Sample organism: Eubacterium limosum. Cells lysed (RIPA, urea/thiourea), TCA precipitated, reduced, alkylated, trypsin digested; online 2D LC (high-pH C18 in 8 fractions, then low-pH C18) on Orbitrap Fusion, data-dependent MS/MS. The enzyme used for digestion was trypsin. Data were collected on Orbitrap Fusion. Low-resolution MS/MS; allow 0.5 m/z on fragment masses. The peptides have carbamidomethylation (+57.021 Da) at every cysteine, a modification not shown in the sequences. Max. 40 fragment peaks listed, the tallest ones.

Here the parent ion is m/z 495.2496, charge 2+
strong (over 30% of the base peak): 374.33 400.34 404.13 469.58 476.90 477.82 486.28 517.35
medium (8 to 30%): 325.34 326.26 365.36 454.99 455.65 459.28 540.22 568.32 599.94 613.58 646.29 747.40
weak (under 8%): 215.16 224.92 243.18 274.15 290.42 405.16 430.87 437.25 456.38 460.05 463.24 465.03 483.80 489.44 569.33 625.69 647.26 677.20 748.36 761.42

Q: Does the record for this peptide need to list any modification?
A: No, none.

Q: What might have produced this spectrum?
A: EITEINDR
Estimated confidence: 0.99

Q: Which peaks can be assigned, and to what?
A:
- 215.16: a2
- 243.18: b2
- 326.26: b3-H2O
- 365.36: y6-H2O++
- 374.33: y6++
- 404.13: y3
- 405.16: y3 iso1
- 430.87: y7++
- 486.28: parent-H2O++
- 517.35: y4
- 568.32: b5-H2O
- 569.33: b5-H2O iso1
- 646.29: y5
- 647.26: y5 iso1
- 747.40: y6
- 748.36: y6 iso1

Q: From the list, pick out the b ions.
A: b2.

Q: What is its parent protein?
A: Peptide deformylase (def, A0AAC9QU51), residues 20 to 27.

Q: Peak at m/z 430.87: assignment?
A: m/z 430.87, ion y7++, the last 7 residues (ITEINDR), charge 2+.